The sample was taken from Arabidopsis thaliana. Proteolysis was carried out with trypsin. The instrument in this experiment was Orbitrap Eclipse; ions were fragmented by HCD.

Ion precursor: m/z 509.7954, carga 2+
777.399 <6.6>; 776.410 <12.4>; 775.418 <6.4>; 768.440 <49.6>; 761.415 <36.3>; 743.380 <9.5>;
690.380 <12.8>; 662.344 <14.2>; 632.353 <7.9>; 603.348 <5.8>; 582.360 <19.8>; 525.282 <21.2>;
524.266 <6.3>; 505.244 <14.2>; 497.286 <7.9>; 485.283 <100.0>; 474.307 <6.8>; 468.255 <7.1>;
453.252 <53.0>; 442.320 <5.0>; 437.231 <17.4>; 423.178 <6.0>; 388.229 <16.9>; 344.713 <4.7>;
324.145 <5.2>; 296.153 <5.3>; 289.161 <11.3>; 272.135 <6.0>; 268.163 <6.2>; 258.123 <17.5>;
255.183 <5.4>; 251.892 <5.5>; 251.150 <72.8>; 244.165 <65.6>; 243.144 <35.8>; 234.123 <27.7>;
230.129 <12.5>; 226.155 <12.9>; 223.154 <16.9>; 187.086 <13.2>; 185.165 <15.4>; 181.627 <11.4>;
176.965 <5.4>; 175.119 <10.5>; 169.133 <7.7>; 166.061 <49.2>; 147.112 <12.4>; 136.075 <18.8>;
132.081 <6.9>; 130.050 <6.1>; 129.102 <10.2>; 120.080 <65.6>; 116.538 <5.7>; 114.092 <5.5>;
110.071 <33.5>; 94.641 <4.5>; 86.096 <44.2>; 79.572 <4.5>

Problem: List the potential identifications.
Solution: IHWAPGLPK, 0.99

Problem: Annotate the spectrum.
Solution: y1+ +K = 147.112 | y2+ +P = 244.165 | y6+ = 582.360 | y7+ +W = 768.440 | y8++ +H = 453.252 | b2+ +IH = 251.150 | b3+ +W = 437.231 | b6+ +APG = 662.344 | b7+ +L = 775.418 | y1-H2O+ = 129.102 | y2-H2O+ = 226.155 | a2+ = 223.154 | internal-PGL = 268.163 | immonium L/I = 86.096 | immonium H = 110.071

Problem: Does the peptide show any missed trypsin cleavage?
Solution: Missed sites: 0.

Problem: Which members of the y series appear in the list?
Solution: y1, y2, y6, y7 and y8.

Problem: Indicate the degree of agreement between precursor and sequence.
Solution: Compared with the calculated m/z (509.7953), the error amounts to +0.3 ppm.